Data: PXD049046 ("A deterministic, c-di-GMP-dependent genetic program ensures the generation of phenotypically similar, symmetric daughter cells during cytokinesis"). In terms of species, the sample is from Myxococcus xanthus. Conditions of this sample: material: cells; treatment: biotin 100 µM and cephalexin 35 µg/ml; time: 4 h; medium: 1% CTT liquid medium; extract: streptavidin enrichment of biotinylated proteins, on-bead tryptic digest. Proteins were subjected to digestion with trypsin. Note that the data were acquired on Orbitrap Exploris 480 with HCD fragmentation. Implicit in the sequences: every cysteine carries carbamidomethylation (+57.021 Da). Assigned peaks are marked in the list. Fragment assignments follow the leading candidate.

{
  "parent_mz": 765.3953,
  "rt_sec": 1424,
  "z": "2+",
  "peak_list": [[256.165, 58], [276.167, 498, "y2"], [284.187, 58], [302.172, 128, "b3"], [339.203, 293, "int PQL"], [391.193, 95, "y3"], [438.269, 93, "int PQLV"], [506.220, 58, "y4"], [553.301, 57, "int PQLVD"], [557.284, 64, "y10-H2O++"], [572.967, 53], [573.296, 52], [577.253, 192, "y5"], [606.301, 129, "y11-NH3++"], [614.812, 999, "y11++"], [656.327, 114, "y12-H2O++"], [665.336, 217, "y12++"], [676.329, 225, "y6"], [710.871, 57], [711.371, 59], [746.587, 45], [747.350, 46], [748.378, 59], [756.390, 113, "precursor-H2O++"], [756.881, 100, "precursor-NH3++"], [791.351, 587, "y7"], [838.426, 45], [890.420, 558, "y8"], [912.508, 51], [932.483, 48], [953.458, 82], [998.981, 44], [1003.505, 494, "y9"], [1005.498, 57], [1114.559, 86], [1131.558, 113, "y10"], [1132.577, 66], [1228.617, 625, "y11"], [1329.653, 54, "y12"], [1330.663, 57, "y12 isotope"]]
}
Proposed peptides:
1) SLTPQLVDVADDTR (confidence 0.99)
Mods: none; Precursor error: +1.8 ppm; Protein's organism: Myxococcus xanthus; Neutral mass: 1528.776 Da; Order not shown by the fragments: S1-L2, T13-R14